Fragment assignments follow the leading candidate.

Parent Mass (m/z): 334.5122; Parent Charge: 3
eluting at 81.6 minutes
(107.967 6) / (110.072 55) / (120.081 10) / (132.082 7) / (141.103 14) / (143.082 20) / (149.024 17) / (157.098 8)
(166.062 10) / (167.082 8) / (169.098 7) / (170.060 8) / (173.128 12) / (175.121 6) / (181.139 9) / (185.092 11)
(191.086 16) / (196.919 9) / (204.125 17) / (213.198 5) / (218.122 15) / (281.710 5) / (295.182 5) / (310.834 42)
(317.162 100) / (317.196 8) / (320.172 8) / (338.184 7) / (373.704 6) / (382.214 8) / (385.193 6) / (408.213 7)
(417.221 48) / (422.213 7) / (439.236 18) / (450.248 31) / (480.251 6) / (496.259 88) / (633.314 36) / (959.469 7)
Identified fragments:
immonium H	110.07
a2	141.10
internal PS-28	157.10
internal PS-18	167.08
b2	169.10
y1	181.14
internal PS	185.09
y3	295.18
y10^3	310.83
y7^2	317.16
internal SIH-18	320.17
internal SIH	338.18
y8^2	373.70
y4	382.21
y9-18^2	408.21
y9^2	417.22
y5-17	422.21
y5	439.24
y6	496.26
y7	633.31
Candidate peptides:
* APSIHGGSGGR(+6.02), 99%
Elemental formula: C34[13C]6H66N16O14; Mass error: +0.2 ppm; Matched intensity: 69%; Cleavages seen: 9 of 10; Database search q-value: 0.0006; Source protein: Keratin, type I cytoskeletal 19 (KRT19, P08727); Position in protein: 33-43; Protein's organism: Homo sapiens; Precursor neutral mass: 1000.515 Da; Order taken from the database: none

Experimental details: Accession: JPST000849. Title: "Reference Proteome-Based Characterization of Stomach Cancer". Source organism: Homo sapiens. Quantitative proteomic characterization of stomach (gastric) cancer cell lines using a SILAC-labelled reference proteome as an internal standard. Several gastric cancer cell lines (SNU-1, SNU-5, SNU-16, MKN-45, MKN-74) were analysed with replicates and peptide fractionation. Recorded for this sample: strain: MKN-74; material: cells; health: stomach cancer; fraction: fraction 7. enzyme=trypsin. Instrument and fragmentation method: Q Exactive, HCD.